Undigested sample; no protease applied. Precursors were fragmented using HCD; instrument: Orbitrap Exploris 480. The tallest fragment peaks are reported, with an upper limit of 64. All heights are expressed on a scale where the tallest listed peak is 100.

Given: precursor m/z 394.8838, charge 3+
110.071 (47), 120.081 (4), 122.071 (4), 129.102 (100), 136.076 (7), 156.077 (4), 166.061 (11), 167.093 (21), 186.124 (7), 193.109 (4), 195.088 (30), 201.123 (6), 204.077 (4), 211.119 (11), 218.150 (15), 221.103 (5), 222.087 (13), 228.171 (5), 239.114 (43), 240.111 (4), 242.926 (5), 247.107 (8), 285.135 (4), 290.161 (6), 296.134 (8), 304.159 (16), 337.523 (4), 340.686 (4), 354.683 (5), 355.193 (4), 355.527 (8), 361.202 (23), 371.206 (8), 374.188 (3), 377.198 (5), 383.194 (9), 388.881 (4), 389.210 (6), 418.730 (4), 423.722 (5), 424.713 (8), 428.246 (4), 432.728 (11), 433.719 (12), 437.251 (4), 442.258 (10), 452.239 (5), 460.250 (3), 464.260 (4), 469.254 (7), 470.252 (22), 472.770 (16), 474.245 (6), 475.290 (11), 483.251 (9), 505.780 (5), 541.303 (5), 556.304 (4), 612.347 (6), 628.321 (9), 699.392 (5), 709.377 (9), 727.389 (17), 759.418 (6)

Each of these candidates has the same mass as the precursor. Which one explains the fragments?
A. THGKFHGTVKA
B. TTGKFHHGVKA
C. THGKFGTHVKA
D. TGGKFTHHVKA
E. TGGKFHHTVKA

THGKFHGTVKA, labeled A.

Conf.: 0.99
Fragment matches: Imm-H 110.071, Imm-F 120.081, y2-NH3 201.123, a2 211.119, y2 218.150, b2-H2O 221.103, b2 239.114, b3 296.134, b6++ 354.683, y10+++ 361.202, y7-H2O++ 371.206, b7-H2O++ 374.188, b7++ 383.194, parent-H2O+++ 388.881, parent-NH3+++ 389.210, b8-H2O++ 424.713, b8++ 433.719, y9-NH3++ 464.260, internal HGKF 470.252, y9++ 472.770, b9-H2O++ 474.245, y5 475.290, b9++ 483.251, y10++ 541.303, y6 612.347, y7 759.418